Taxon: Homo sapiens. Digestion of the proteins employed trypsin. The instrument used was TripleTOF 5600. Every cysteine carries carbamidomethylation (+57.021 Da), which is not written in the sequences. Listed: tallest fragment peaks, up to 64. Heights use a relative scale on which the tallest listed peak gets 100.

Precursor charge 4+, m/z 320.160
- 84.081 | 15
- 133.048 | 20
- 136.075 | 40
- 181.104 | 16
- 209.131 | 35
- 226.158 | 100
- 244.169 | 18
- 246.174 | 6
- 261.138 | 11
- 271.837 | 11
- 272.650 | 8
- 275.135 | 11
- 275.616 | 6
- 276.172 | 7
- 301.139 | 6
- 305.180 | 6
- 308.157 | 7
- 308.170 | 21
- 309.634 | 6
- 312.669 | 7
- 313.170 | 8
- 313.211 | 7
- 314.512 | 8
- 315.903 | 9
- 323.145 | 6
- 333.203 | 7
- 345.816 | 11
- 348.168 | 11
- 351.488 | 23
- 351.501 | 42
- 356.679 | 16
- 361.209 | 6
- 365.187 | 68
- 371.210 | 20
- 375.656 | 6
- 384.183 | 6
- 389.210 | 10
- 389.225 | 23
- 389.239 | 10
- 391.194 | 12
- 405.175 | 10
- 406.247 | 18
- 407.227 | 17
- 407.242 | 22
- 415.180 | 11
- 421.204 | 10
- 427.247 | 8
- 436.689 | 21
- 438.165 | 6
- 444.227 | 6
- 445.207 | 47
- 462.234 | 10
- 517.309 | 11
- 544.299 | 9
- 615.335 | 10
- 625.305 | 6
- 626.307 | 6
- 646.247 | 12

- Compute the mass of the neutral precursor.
  Result 1276.611 Da; calc: (m/z − 1.00728) × 4.

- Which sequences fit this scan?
  1. KPYCNAHYPK (99%)

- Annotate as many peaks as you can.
  226.158 → b2
365.187 → y6 2+
445.207 → y7 2+
136.075 → Imm-Y
209.131 → b2-NH3
351.488 → y8 3+
389.225 → b3
308.170 → y5 2+
436.689 → y7-NH3 2+
371.210 → b3-H2O
244.169 → y2
407.227 → y3
356.679 → y6-NH3 2+
84.081 → Imm-K-NH3
275.135 → b4 2+
615.335 → y5
315.903 → precursor-NH3 4+
544.299 → y4
272.650 → y4 2+
323.145 → b5-H2O 2+

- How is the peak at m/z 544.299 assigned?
  Ion y4 is the peak at m/z 544.299: the last 4 residues (HYPK), charge 1+.

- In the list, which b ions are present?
  b2, b3 and b4.

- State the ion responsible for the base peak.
  At m/z 226.158: b2, corresponding to the first 2 residues (KP), charge 1+.

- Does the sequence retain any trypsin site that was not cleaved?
  No.